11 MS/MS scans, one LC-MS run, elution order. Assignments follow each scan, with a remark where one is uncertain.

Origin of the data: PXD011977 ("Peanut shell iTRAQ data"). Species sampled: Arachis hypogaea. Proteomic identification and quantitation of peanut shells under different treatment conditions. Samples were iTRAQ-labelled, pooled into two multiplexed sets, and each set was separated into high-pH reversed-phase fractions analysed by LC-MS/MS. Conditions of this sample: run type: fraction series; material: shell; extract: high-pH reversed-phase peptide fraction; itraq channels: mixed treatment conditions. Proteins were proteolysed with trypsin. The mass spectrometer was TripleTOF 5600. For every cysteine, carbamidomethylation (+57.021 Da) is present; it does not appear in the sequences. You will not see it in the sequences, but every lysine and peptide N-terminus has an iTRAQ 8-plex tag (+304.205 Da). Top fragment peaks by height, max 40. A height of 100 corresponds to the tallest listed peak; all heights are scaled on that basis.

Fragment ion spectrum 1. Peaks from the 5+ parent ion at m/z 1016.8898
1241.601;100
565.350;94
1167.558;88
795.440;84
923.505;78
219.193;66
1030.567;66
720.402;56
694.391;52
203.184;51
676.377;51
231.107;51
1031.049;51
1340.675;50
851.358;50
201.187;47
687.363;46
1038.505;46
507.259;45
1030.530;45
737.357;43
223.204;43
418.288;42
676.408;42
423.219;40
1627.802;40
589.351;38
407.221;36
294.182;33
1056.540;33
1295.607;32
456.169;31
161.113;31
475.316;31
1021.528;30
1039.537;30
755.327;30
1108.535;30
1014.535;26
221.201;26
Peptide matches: {"IGNSHAEGGNVTADKPPVEEGQNQEMVTEASQEN(deam)GATENK": "85%"}
Assigned peaks:
407.221 → b5++
418.288 → b1+
423.219 → int(PPVE)
475.316 → b2+
507.259 → b7++
565.350 → y2+
589.351 → b3+
676.377 → b4+
687.363 → b15+++
694.391 → y3+
795.440 → y4+
923.505 → y6+
1021.528 → y7-NH3+
1030.567 → b15++
1038.505 → y7+
1056.540 → b25+++
1167.558 → y8+
1241.601 → b10+
1295.607 → y9+
1340.675 → b11+
1627.802 → b14+

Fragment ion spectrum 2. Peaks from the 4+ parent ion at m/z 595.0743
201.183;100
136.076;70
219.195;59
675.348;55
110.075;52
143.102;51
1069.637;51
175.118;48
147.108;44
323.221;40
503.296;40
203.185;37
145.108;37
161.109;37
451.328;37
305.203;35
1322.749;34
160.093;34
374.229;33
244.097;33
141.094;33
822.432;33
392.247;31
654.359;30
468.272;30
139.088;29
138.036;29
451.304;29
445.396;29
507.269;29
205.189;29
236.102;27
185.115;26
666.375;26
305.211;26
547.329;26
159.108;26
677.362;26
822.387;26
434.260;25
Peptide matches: {"SASSKPSSIVFGDAAVSR selected as M+3": "75%"}
Assigned peaks:
175.118 → y1+
392.247 → b1+
503.296 → y5+
675.348 → y7+
1069.637 → b5+
1322.749 → b8-H2O+

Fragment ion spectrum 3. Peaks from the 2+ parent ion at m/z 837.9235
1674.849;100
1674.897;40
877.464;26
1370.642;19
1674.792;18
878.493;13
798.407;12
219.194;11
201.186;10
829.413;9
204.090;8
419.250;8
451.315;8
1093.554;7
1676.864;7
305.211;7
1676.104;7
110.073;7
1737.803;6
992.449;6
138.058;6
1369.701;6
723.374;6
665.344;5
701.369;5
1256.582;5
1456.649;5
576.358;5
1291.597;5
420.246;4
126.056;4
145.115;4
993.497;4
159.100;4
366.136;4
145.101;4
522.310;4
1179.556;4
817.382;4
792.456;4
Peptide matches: {"NYTN(deam)AFHALYR": "35%"}
Assigned peaks:
110.073 → imm(H)
305.211 → cleaved tag
419.250 → b1+
522.310 → y4+
665.344 → b3-H2O+
798.407 → b4+
829.413 → parent-NH3++
877.464 → y7+
1093.554 → y9+
1256.582 → y10+
1674.849 → parent+

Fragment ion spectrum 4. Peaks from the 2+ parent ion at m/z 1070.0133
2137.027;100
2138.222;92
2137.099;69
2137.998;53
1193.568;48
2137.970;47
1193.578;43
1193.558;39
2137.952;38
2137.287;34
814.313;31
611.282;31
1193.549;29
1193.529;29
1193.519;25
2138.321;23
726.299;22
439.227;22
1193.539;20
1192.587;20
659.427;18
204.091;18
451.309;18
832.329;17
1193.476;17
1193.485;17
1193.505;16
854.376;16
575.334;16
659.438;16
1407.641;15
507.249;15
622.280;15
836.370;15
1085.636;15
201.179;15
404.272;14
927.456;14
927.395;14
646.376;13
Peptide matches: {"QAAALLADEDVDDASSSR selected as M+1": "80%"}
Assigned peaks:
507.249 → y5+
575.334 → b3+
622.280 → y6+
646.376 → b4+
836.370 → y8+

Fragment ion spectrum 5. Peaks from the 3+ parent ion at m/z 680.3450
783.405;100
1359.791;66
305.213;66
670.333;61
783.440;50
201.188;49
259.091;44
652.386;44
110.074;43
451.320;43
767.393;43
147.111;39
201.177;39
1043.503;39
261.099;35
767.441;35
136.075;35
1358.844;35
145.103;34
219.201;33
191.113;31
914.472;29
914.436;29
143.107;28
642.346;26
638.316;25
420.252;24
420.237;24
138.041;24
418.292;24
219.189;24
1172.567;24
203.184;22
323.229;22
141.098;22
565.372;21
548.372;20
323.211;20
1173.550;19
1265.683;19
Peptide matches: {"DSYLMEEVDSNK selected as M+1": "99%"}
Assigned peaks:
136.075 → imm(Y)
305.213 → cleaved tag
420.237 → b1+
451.320 → y1+
565.372 → y2+
642.346 → a3+
652.386 → y3+
670.333 → b3+
783.405 → b4+
914.472 → b5+
1043.503 → b6+
1172.567 → b7+

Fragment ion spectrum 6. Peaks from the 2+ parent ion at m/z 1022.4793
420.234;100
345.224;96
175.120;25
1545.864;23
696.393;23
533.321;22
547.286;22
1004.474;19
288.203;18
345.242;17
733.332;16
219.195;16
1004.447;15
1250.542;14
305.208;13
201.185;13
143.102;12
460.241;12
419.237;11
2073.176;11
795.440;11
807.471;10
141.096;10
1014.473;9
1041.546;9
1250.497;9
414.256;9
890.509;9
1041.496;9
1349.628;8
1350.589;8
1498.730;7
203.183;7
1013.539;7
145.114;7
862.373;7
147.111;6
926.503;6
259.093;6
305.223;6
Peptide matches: {"N(deam)LYVMDAAEGESNGLR": "75%", "NLYVMDAAEGESN(deam)GLR": "25%"}
Assigned peaks for the first candidate:
175.120 → y1+
288.203 → y2+
345.224 → y3+
420.234 → b1+
533.321 → b2+
696.393 → b3+
795.440 → b4+
926.503 → b5+
1498.730 → b11+

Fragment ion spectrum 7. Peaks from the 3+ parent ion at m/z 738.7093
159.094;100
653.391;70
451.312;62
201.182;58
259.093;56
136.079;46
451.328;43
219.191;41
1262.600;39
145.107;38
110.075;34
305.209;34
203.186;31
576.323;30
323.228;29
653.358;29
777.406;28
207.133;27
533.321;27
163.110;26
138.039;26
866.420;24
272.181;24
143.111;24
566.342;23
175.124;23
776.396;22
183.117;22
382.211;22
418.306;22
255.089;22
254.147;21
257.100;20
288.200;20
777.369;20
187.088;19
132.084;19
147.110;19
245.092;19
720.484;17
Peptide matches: {"LN(deam)EDINEEWISDK": "35%", "LNEDIN(deam)EEWISDK": "15%"}
Assigned peaks for the first candidate:
159.094 → imm(W)
305.209 → cleaved tag
451.312 → y1+
533.321 → b2+
566.342 → y2+
1262.600 → b8+

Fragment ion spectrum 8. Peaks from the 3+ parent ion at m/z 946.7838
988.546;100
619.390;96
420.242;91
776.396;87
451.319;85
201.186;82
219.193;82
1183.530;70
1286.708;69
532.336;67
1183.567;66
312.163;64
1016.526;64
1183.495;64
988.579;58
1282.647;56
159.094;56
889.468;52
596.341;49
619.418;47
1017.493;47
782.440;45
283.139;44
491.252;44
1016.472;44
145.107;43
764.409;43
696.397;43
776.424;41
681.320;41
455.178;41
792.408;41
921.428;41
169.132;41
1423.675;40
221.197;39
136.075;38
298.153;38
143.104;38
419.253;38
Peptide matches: {"DDGTVEFDVPVDVEPEALDTQSR selected as M+1": "60%"}
Assigned peaks:
420.242 → b1+
491.252 → y4+
764.409 → a5+
792.408 → b5+
1183.530 → b8+

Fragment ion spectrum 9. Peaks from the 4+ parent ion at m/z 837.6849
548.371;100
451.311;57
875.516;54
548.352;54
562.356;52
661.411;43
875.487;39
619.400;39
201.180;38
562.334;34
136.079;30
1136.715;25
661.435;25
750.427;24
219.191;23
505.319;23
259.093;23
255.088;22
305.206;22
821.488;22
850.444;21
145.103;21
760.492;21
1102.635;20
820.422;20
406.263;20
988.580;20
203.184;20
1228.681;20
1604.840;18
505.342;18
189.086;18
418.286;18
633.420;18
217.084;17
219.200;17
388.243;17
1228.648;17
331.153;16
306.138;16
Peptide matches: {"TVGVVDLGGGSVQMAYAISETDAAMAPK selected as M+1": "90%"}
Assigned peaks:
406.263 → b1+
451.311 → y1+
505.319 → b2+
548.371 → y2+
562.356 → b3+
619.400 → y3+
633.420 → a4+
661.411 → b4+
760.492 → b5+
821.488 → y5+
875.487 → y6-NH3+
875.516 → b6+
988.580 → b7+
1102.635 → b9+
1228.681 → b11-H2O+
1604.840 → b14+

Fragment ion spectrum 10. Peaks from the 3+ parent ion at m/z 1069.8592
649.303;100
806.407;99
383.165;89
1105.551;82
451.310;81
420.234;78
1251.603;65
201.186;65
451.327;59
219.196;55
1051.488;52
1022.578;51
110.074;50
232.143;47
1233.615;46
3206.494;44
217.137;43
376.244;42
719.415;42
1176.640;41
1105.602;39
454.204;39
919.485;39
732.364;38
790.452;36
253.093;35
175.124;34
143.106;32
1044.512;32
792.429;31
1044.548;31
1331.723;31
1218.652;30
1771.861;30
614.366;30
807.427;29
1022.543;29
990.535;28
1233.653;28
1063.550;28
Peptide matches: {"AETIAAEDILHDMGAISIISSDSQAMGR selected as M+1": "90%"}
Assigned peaks:
110.074 → imm(H)
232.143 → y2+
376.244 → b1+
649.303 → y6+
719.415 → b4+
790.452 → b5+
792.429 → b12++
990.535 → b7+
1051.488 → y10+
1063.550 → parent-H2O+++
1105.551 → b8+
1218.652 → b9+
1251.603 → y12+
1331.723 → b10+
1771.861 → b14+

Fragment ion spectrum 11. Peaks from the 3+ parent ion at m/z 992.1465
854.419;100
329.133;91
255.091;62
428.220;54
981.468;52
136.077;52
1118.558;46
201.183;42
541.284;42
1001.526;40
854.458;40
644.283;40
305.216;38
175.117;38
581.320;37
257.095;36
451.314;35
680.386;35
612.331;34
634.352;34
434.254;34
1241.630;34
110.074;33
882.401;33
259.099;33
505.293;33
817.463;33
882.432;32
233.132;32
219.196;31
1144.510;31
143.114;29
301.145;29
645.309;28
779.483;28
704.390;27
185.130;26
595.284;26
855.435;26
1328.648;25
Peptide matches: {"EAFN(deam)DVYIAYELMDTDLHQIIR": "70%"}
Assigned peaks:
110.074 → imm(H)
136.077 → imm(Y)
175.117 → y1+
434.254 → b1+
505.293 → b2+
634.352 → b3-H2O+
779.483 → y6+
882.401 → b5+
981.468 → b6+
1241.630 → y10+
1328.648 → b9+